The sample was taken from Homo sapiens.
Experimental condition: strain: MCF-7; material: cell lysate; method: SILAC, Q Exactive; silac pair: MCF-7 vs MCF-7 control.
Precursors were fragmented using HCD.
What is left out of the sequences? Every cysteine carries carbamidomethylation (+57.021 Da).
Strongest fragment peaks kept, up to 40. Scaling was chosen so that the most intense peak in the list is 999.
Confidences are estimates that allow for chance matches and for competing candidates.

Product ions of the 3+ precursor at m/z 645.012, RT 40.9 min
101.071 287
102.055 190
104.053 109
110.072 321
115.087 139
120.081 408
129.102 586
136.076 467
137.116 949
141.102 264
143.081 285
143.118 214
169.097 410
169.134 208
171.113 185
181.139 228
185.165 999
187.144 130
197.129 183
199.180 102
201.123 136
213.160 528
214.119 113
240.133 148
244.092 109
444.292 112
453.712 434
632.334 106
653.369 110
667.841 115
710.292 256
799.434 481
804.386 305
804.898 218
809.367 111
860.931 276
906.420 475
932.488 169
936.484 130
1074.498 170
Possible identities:
1) VILGSEAAQQHPEEVRGL, 90%
Mods: none
Monoisotopic mass: 1932.0065 Da
Explained intensity: 36%
Cleavages seen: 7 of 17
Protein's organism: Homo sapiens
Order not fixed by the main ion series: V1-I2, G4-E6, A8-Q10, P12-E14, V15-L18
What each peak is: Q immonium (101.071) | E immonium (102.055) | H immonium (110.072) | y2-H2O (171.113) | a2 (185.165) | b2 (213.160) | y4 (444.292) | y11^2+ (632.334) | y12^2+ (667.841) | y7 (799.434) | y15^2+ (804.386) | y16^2+ (860.931) | y8 (936.484)